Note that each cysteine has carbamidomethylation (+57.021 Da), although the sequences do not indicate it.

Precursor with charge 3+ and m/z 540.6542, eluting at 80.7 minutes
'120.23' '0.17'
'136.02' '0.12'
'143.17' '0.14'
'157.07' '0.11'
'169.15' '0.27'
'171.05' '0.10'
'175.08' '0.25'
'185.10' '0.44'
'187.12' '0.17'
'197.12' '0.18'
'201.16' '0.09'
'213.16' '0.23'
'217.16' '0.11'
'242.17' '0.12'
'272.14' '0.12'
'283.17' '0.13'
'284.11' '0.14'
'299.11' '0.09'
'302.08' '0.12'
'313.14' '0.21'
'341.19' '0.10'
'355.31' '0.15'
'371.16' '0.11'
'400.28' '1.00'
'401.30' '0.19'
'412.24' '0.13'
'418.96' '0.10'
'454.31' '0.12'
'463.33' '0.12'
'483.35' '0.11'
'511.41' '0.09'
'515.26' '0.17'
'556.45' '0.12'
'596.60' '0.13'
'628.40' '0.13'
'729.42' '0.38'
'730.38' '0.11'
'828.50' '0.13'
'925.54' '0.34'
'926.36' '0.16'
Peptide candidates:
* VLAAVGIAPVTLDPQR 0.99
PTMs: none; Molecular formula: C73H126N20O21; Theoretical neutral mass: 1618.9406 Da; Error: +0.1 ppm; Backbone bonds with an ion: 12 of 15; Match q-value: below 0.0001; Observed mass: 1618.941 Da; Order taken from the database: V1-L2, I7-A8, P14-Q15
Peak assignments: y1 at 175.08 | a2 at 185.10 | b2 at 213.16 | b3 at 284.11 | b4 at 355.31 | y3 at 400.28 | y3 isotope at 401.30 | b5 at 454.31 | y8++ at 463.33 | a6 at 483.35 | b6 at 511.41 | y4 at 515.26 | y5 at 628.40 | y6 at 729.42 | y6 isotope at 730.38 | y7 at 828.50 | y8 at 925.54 | y8 isotope at 926.36

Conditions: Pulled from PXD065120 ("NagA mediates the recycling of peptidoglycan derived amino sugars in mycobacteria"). The analysed material came from Mycolicibacterium smegmatis. Experimental condition: material: whole cells; medium: Middlebrook 7H9; time: mid-exponential phase (OD600 0.8); genotype: nagA deletion mutant. The peptides come from proteins digested with trypsin. Data acquired on Orbitrap Fusion. The fragment scans are low resolution (about ±0.5 m/z).